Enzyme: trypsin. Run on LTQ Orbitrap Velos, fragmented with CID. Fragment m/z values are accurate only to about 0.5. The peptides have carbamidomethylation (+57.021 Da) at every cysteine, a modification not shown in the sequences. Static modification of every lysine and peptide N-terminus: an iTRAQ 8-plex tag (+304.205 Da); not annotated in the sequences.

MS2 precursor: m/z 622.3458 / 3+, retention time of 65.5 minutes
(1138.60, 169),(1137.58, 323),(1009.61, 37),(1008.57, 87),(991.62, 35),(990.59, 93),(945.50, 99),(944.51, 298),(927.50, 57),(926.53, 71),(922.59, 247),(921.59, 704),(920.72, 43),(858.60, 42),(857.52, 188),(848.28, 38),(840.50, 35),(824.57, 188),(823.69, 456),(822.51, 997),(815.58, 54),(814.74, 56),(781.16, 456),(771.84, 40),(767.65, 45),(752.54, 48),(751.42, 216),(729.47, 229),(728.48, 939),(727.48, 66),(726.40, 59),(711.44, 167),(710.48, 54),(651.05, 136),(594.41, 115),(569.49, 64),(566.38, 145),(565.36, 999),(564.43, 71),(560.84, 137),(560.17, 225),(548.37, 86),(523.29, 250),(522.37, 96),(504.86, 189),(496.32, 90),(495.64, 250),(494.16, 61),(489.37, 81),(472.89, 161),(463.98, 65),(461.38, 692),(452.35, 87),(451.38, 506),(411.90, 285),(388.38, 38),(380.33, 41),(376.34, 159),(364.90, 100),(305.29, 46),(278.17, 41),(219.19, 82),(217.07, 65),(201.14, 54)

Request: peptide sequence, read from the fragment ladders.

The 3+ precursor ion, m/z 622.3458, has neutral mass 1864.016 Da.

From the C-terminus, the y series, with water plus one proton (19.018) as its origin:
y1 451.38: +432.36 = K(+304.21)
y2 565.36: +113.98 = N
y3 728.48: +163.12 = Y
y4 857.52: +129.04 = E
y5 944.51: +86.99 = S
Last y -> MH+ (whole peptide): 920.51 = a gap, left open

b ions: N-terminus first, starting mass one proton (1.007):
b1 376.34: +375.33 = A with the terminal +304.21
b2 489.37: +113.03 = L/I
b4 751.42: +262.05 = a gap consistent with D + F, or D + M(+15.99), or M + M, or V + Y
b5 822.51: +71.09 = A
b6 921.59: +99.08 = V
b7 1008.57: +86.98 = S
b8 1137.58: +129.01 = E
The last b ion falls 709.43 short of MH+ minus water, which corresponds to a gap, left open

These steps get as far as AL(262.05 Da)AVSEYNK, leaving the gaps open. L is written for L/I.

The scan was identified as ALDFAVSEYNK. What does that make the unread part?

DF accounts for the 262.05 gap (calc. 262.095).
Peptide mass: 1864.019 Da (calculated).

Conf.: almost certain, 99%
Identified fragments: 364.90: y(3)^2, 376.34: b(1), 411.90: b(5)^2, 451.38: y(1), 452.35: y(1) M+1, 461.38: a(2) or b(6)^2, 463.98: y(5)-H2O^2, 472.89: y(5)^2, 489.37: b(2), 504.86: b(7)^2, 522.37: y(6)^2, 548.37: y(2)-NH3, 565.36: y(2), 566.38: y(2) M+1, 569.49: b(8)^2, 651.05: b(9)^2, 710.48: y(3)-H2O, 711.44: y(3)-NH3, 728.48: y(3), 729.47: y(3) M+1, 751.42: b(4), 752.54: b(4) M+1, 822.51: b(5), 823.69: b(5) M+1, 840.50: y(4)-NH3, 857.52: y(4), 858.60: y(4) M+1, 921.59: b(6), 922.59: b(6) M+1, 926.53: y(5)-H2O, 944.51: y(5), 945.50: y(5) M+1, 990.59: b(7)-H2O, 991.62: b(7)-H2O M+1, 1008.57: b(7), 1009.61: b(7) M+1, 1137.58: b(8), 1138.60: b(8) M+1